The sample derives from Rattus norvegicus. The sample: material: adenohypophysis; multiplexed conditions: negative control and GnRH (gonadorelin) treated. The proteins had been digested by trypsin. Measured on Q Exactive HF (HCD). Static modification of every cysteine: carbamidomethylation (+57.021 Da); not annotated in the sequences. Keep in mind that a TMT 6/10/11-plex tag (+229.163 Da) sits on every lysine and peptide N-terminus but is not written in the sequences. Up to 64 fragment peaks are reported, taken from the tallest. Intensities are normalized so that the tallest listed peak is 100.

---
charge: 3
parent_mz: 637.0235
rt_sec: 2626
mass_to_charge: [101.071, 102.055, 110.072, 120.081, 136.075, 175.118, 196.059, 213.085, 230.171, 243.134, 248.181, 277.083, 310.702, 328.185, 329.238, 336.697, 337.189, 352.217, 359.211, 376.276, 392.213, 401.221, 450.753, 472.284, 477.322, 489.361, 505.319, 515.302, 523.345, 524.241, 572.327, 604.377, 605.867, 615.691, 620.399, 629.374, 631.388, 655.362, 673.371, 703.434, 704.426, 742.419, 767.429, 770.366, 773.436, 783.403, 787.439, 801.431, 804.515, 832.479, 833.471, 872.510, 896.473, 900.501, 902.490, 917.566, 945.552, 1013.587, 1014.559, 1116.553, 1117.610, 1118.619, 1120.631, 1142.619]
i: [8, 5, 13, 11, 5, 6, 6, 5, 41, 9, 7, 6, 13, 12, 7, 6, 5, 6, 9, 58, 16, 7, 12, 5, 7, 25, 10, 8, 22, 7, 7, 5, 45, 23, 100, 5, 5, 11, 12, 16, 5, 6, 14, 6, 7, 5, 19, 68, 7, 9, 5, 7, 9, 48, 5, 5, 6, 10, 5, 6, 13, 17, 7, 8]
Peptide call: VGEGTQVLEM(+15.99)PFK
Probability correct: 0.99
Next best: none close
Molecular formula: C80[13C]8H143N17[15N]2O25S
Calculated monoisotopic mass: 1908.0432 Da
Mass error: +2.8 ppm
Intensity explained: 61%
Observed mass: 1908.049 Da
Order taken from the database: G2-E3
Identified fragments:
mz,ion
376.276,y1
523.345,y2
620.399,y3
310.702,y3²⁺
767.429,y4
896.473,y5
329.238,b1
515.302,b3
572.327,b4
673.371,b5
801.431,b6
900.501,b7
1013.587,b8
1142.619,b9
703.434,y4-CH4SO
832.479,y5-CH4SO
655.362,b5-H2O
773.436,a6
872.510,a7
615.691,precursor-CH4SO³⁺
243.134,int LE
277.083,int EM(+15.99)
101.071,immonium Q
102.055,immonium E
120.081,immonium F
230.171,whole tag